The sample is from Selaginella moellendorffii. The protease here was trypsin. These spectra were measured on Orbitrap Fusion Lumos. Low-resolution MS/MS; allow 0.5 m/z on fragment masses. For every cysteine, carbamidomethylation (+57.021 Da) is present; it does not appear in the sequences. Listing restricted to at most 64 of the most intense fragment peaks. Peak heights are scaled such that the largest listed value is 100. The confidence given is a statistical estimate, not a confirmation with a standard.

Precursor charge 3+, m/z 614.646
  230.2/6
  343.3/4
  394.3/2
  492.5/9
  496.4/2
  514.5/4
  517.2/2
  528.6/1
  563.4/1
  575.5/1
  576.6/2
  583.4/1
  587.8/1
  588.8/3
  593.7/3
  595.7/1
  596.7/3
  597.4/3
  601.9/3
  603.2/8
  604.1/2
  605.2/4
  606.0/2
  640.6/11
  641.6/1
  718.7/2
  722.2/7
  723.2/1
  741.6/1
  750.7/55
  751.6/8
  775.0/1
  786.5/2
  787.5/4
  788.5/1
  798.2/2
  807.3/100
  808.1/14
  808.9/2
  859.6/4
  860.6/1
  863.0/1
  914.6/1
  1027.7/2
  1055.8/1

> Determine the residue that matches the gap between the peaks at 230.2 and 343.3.
Peak-to-peak difference 113.1; matches leucine or isoleucine (L/I), residue mass 113.1.

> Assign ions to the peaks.
230.2: b2 | 343.3: b3 | 492.5: y9++ | 576.6: y11++ | 601.9: b11++ | 640.6: y6 or y12++ | 722.2: y13++ | 750.7: y14++ | 787.5: y7 | 807.3: y15++ | 859.6: b8 | 860.6: b8 isotope

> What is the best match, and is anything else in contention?
TQLGYKPAPVM[+15.9949]GSFSSR [very high]

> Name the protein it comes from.
Uncharacterized protein (SELMODRAFT_443286, D8S074), residues 476 to 492; number of other genes with the same peptide: 1.